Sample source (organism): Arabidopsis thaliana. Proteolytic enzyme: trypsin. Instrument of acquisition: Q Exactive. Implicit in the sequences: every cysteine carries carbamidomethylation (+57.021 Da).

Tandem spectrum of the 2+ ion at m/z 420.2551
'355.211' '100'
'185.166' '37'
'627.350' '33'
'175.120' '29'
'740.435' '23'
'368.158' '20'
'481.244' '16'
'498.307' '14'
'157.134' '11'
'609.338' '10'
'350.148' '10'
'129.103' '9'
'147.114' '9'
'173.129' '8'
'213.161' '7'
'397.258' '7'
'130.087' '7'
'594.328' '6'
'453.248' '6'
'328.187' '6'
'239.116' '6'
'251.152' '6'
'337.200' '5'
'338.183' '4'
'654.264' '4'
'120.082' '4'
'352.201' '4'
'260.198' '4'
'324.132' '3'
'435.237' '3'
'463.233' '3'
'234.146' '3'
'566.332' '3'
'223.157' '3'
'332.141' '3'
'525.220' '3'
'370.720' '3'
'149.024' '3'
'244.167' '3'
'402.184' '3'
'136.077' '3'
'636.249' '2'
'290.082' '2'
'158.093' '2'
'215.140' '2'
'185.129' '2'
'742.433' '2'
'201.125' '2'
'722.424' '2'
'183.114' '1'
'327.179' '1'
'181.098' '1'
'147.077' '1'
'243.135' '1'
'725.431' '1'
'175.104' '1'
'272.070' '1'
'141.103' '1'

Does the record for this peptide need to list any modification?
The answer is no.

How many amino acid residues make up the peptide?
7 amino acid residues.

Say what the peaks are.
147.114	y_1
260.198	y_2
397.258	y_3
498.307	y_4
627.350	y_5
740.435	y_6
370.720	y_6++
213.161	b_2
129.103	y_1-H2O
130.087	y_1-NH3
609.338	y_5-H2O
722.424	y_6-H2O
185.166	a_2
350.148	internal-ETH-H2O
352.201	internal-THI
368.158	internal-ETH
481.244	internal-LETH

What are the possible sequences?
VLETHIK (confident)

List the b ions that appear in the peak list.
b2.